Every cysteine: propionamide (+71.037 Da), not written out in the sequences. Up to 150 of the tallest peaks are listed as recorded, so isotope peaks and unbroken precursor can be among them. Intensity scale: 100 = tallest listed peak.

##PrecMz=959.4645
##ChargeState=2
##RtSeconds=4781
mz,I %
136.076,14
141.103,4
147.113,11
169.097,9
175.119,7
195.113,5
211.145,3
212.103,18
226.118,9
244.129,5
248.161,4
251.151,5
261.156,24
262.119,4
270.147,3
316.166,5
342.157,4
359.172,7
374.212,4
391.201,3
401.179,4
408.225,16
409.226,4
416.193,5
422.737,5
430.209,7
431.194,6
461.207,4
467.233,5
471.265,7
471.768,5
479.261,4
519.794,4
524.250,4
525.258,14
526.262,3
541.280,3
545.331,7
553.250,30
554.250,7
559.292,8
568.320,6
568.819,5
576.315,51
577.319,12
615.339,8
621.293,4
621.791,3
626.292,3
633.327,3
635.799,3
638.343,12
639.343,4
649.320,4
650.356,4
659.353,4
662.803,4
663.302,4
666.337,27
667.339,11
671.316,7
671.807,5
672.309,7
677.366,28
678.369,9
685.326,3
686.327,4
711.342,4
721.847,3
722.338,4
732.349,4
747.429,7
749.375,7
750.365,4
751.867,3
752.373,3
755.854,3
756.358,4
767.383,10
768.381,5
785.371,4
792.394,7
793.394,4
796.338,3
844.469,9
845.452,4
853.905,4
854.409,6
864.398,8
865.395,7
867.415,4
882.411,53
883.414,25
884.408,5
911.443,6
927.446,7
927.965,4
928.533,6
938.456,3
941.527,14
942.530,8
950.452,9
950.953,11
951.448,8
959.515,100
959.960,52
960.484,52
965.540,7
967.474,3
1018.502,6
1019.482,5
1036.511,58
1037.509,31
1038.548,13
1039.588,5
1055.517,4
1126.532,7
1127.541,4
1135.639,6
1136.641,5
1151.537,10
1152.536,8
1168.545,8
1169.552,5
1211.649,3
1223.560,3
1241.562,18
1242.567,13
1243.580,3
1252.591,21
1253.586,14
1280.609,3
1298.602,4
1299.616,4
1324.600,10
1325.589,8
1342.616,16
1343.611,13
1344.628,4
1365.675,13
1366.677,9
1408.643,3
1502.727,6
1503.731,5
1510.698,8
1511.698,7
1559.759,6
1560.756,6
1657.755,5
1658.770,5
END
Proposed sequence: PNFGHLTDPFDTPAFNK
Reliability: almost certain, 99%
Close rivals: none
Theoretical neutral mass: 1916.9057 Da
Mass error: +4.6 ppm
Bonds covered: 14 of 16
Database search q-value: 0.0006
Neutral mass: 1916.914 Da
Identified fragments: 1036.511 is y(9)+, 882.411 is b(8)+, 576.315 is y(5)+, 1037.509 is y(9)+ 13C, 553.250 is b(5)+, 677.366 is y(6)+, 666.337 is b(6)+, 883.414 is b(8)+ 13C, 261.156 is y(2)+, 1252.591 is y(11)+, 1241.562 is b(11)+, 212.103 is b(2)+, 408.225 is y(3)+, 1342.616 is b(12)+, 1253.586 is y(11)+ 13C, 525.258 is a(5)+, 1242.567 is b(11)+ 13C, 1365.675 is y(12)+, 1343.611 is b(12)+ 13C, 638.343 is a(6)+, 577.319 is y(5)+ 13C, 950.953 is p-NH3++, 147.113 is y(1)+, 667.339 is b(6)+ 13C, 1151.537 is y(10)+, 1324.600 is b(12)-H2O+, 767.383 is b(7)+, 1366.677 is y(12)+ 13C, 169.097 is int. PA, 950.452 is p-H2O++, 678.369 is y(6)+ 13C, 951.448 is p-NH3++ 13C, 559.292 is y(5)-NH3+, 864.398 is b(8)-H2O+, 1152.536 is y(10)+ 13C, 1510.698 is b(14)+, 672.309 is b(12)++ 13C, 749.375 is b(7)-H2O+, 554.250 is b(5)+ 13C, 1511.698 is b(14)+ 13C, 792.394 is y(7)+, 430.209 is int. PAFN, 359.172 is b(3)+, 1126.532 is b(10)+, 865.395 is b(8)-H2O+ 13C, 854.409 is y(15)++ 13C, 1560.756 is y(14)+ 13C, 1502.727 is y(13)+, 1559.759 is y(14)+, 1018.502 is y(9)-H2O+, 244.129 is y(2)-NH3+, 671.807 is b(12)++, 768.381 is b(7)+ 13C, 316.166 is int. PAF, 1657.755 is b(15)+, 1503.731 is y(13)+ 13C, 416.193 is b(4)+, 251.151 is int. HL, 1019.482 is y(9)-NH3+, 1658.770 is b(15)+ 13C, 662.803 is b(12)-H2O++, 853.905 is y(15)++, 479.261 is y(4)+, 639.343 is a(6)+ 13C, 342.157 is int. FGH, 756.358 is b(14)++ 13C, 1127.541 is b(10)+ 13C, 461.207 is int. TDPF, 750.365 is b(7)-NH3+, 409.226 is y(3)+ 13C, 659.353 is y(6)-H2O+, 141.103 is int. PA-CO, 262.119 is int. NF, 663.302 is b(12)-H2O++ 13C, 793.394 is y(7)+ 13C, 1223.560 is b(11)-H2O+, 391.201 is y(3)-NH3+, 751.867 is y(13)++, 1243.580 is b(11)+ 13C2, 755.854 is b(14)++, 526.262 is a(5)+ 13C, 752.373 is y(13)++ 13C, 270.147 is int. TPA

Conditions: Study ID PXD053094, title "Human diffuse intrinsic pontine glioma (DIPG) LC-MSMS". The sample material stems from Homo sapiens. The protein sample was treated with trypsin for digestion. MS2 spectra: HCD, acquired on Q Exactive HF.